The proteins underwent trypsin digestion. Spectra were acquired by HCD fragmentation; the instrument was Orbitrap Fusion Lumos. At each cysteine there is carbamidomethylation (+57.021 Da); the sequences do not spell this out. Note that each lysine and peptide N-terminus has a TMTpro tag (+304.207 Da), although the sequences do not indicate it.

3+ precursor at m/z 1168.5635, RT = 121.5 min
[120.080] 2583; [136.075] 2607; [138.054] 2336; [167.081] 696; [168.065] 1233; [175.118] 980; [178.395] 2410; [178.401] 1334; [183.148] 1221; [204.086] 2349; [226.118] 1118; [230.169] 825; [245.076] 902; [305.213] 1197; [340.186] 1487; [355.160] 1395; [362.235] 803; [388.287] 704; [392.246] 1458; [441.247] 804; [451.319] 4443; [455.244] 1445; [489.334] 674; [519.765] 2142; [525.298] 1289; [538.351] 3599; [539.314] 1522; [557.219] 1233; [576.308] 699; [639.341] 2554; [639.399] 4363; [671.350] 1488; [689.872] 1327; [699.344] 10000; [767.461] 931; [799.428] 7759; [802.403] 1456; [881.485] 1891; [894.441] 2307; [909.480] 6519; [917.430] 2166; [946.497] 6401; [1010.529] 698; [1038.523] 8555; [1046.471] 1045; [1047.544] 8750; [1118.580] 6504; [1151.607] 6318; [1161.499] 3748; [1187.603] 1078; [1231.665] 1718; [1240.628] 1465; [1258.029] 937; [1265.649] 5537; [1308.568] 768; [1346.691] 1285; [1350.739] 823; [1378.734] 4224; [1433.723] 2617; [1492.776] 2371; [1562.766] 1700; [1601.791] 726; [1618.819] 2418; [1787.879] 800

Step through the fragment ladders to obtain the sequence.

The precursor, m/z 1168.5635 with charge state 3+, has neutral mass 3502.669 Da.

y series, reading in from the C-terminus, initial value water plus a proton (19.018):
y1 451.319: +432.301 = K(+304.21)
y2 538.351: +87.032 = S
y3 639.399: +101.048 = T
y4 799.428: +160.029 = C(+57.02)
y5 946.497: +147.069 = F
y6 1047.544: +101.047 = T
y7 1118.580: +71.036 = A
y8 1231.665: +113.085 = L/I
y9 1346.691: +115.026 = D
y10 1433.723: +87.032 = S
y11 1562.766: +129.043 = E
y ion 1787.879: +225.113 = tentatively P + Q, order unknown
From the final y ion to the full peptide (MH+): 1715.80 = a gap (residues unknown)

The b series goes from the N-terminus, and its starting value is a proton (1.007):
b1 392.246: +391.239 = S with the terminal +304.21
b2 539.314: +147.068 = F
b3 699.344: +160.030 = C(+57.02)
b5 909.480: +210.136 = tentatively L/I + P, order unknown
b6 1038.523: +129.043 = E
b7 1151.607: +113.084 = L/I
b8 1265.649: +114.042 = N
b9 1378.734: +113.085 = L/I
b10 1492.776: +114.042 = N

Across the two ladders, b 1492.776 to the complement of y 1787.879: 224.03 = a gap (residues unknown)

From these steps alone: SFC[210.136 Da]ELNLN[224.03 Da][225.113 Da]ESDLATFCTSK. L is written for L/I.

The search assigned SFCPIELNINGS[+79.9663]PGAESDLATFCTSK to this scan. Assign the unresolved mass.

Gap 210.136 -> PI (210.137)
Gap 224.03 -> GS[+79.9663] (224.020)
Gap 225.113 -> PGA (225.111)
Calculated mass 3502.665 Da; observed 3502.669 Da.

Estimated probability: 99%
Peak assignments: 120.08 imm. F; 226.12 internal PGA; 305.21 tag ion; 340.19 internal PIE; 355.16 internal PGAE; 392.25 b1; 451.32 y1; 538.35 y2; 539.31 b2; 557.22 internal PGAESD; 639.40 y3; 671.35 a3; 699.34 b3; 799.43 y4; 881.49 a5; 894.44 y14 2+; 909.48 b5; 946.50 y5; 1010.53 a6; 1038.52 b6; 1047.54 y6; 1118.58 y7; 1151.61 b7; 1231.67 y8; 1265.65 b8; 1346.69 y9; 1350.74 a9; 1378.73 b9; 1433.72 y10; 1492.78 b10; 1562.77 y11; 1618.82 b12-H3PO4; 1787.88 y14